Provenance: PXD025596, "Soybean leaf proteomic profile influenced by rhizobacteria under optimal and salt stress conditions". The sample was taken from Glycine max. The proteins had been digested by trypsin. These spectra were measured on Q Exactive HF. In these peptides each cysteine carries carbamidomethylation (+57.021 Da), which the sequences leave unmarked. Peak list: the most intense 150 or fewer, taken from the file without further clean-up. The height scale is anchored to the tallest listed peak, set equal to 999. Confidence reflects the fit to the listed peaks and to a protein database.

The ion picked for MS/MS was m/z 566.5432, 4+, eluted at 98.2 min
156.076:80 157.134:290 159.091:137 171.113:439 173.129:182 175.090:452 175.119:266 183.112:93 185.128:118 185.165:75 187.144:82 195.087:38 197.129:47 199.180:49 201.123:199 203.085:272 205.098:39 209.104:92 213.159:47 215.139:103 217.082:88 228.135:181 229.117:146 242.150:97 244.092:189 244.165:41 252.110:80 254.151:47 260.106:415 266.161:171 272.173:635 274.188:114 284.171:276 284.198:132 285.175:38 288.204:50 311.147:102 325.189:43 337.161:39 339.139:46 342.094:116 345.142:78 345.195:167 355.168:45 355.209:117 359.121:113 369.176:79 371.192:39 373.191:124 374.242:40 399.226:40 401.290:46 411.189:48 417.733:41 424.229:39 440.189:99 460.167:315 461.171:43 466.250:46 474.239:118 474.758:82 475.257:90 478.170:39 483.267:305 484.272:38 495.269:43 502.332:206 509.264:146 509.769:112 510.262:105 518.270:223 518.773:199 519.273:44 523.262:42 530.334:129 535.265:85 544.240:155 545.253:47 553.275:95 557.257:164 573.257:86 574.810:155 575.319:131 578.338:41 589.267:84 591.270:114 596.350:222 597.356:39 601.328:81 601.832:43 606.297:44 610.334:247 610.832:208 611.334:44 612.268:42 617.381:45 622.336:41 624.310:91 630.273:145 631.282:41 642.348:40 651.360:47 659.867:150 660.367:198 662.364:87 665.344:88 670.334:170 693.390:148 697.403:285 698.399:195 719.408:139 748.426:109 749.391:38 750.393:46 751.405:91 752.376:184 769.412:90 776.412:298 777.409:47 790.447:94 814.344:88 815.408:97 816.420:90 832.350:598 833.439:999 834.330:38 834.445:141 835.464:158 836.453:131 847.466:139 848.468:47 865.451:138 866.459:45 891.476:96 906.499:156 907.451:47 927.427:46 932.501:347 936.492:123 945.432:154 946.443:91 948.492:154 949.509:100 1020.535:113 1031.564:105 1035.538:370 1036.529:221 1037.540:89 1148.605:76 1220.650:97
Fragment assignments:
175.090 a2
203.085 b2
242.150 int(IGA)
252.110 int(GGH)
260.106 b3
266.161 y2-H2O
284.171 y2
284.198 int(IVA)
285.175 y2 iso1
337.161 int(GAAH)
339.139 int(SGGH)
345.142 int(TDQ)
345.195 a4
355.209 y3
359.121 int(DQD)
373.191 b4
399.226 int(DIVA)
417.733 y8(2+)
460.167 int(TDQD)
461.171 int(TDQD) iso1
466.250 y5-NH3
474.239 b5
474.758 y10(2+)
475.257 y10(2+) iso1
483.267 y5
484.272 y5 iso1
509.264 y11-H2O(2+)
509.769 y11-H2O(2+) iso1
518.270 y11(2+)
518.773 y11(2+) iso1
519.273 y11(2+) iso2
574.810 y12(2+)
589.267 b6
596.350 y6
597.356 y6 iso1
601.328 y13-H2O(2+)
601.832 y13-H2O(2+) iso1
610.334 y13(2+)
610.832 y13(2+) iso1
611.334 y13(2+) iso2
651.360 y14-NH3(2+)
659.867 y14(2+)
660.367 y14(2+) iso1
697.403 y7
814.344 b8-H2O
832.350 b8
891.476 y9
927.427 b9-H2O
945.432 b9
946.443 b9 iso1
948.492 y10
1035.538 y11
1148.605 y12
Top candidate: AMGLTDQDIVALSGGHTIGAAHK
How sure: confident
Not ruled out: n/a
PTMs: none; Formula: C96H159N29O32S; Mass error: +0.5 ppm; Matched intensity: 40%; Backbone bonds with an ion: 18 of 22; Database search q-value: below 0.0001; Measured neutral mass: 2262.144 Da